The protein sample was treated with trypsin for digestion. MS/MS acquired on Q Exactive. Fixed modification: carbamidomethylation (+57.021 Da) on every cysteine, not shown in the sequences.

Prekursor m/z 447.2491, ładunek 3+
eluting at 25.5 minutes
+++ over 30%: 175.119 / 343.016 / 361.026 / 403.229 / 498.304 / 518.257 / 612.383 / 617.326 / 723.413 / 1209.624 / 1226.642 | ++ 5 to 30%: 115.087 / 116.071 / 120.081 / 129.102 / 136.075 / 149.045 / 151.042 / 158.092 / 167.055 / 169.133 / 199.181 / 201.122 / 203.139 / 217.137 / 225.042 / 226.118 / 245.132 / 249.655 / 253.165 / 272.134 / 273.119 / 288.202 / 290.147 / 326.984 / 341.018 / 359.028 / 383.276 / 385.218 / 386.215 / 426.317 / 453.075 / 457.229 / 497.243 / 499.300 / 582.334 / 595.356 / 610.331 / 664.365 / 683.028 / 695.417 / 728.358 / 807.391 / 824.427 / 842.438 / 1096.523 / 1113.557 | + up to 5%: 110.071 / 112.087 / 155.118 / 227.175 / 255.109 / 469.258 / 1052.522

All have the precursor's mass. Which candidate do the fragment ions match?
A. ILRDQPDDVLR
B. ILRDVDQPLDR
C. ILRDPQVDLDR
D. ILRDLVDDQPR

Candidate C, ILRDPQVDLDR.

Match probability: 99%
Fragment annotation:
518.257 y4
403.229 y3
175.119 y1
723.413 b6
617.326 y5
498.304 b4
1209.624 y10-NH3
1226.642 y10
385.218 y3-H2O
695.417 a6
728.358 y6-NH3
842.438 y7
199.181 a2
1113.557 y9
273.119 y2-NH3
158.092 y1-NH3
824.427 y7-H2O
272.134 y2-H2O
249.655 b4++
383.276 b3
497.243 internal RDPQ
290.147 y2
595.356 b5
226.118 internal PQ
112.087 immonium R-NH3
227.175 b2
469.258 b8++